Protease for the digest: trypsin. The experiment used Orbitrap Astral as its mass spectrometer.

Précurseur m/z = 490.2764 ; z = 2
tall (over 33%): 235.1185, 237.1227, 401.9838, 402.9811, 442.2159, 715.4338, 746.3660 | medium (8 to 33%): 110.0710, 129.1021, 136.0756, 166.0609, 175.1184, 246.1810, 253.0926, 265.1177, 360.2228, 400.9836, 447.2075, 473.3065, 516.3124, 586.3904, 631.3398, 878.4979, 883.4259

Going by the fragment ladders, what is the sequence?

Precursor (2+) at m/z 490.2764: neutral mass 978.538 Da.

Series: y; read from: C-terminus; start: water plus a proton (19.018):
y2 246.1810: +227.1632 = possibly K + V (order not shown)
y3 360.2228: +114.0418 = N
y4 473.3065: +113.0837 = L/I
y5 586.3904: +113.0839 = L/I
y6 715.4338: +129.0434 = E
y7 878.4979: +163.0641 = Y
Intact peptide (MH+) less the final y ion: 101.05 = T

Result: TYELLN[227.1632 Da], incomplete where a mass is shown. Each L may be isoleucine.

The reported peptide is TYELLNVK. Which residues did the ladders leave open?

The gap of 227.1632 is VK, calculated 227.163.
Total: 978.539 Da calculated, 978.538 Da from the precursor.

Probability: 0.99
Annotated peaks: a_2 = 237.1227 | y_6 = 715.4338 | y_5 = 586.3904 | b_2 = 265.1177 | imm. Y = 136.0756 | y_4 = 473.3065 | y_1-H2O = 129.1021 | y_2 = 246.1810 | y_3 = 360.2228 | y_7 = 878.4979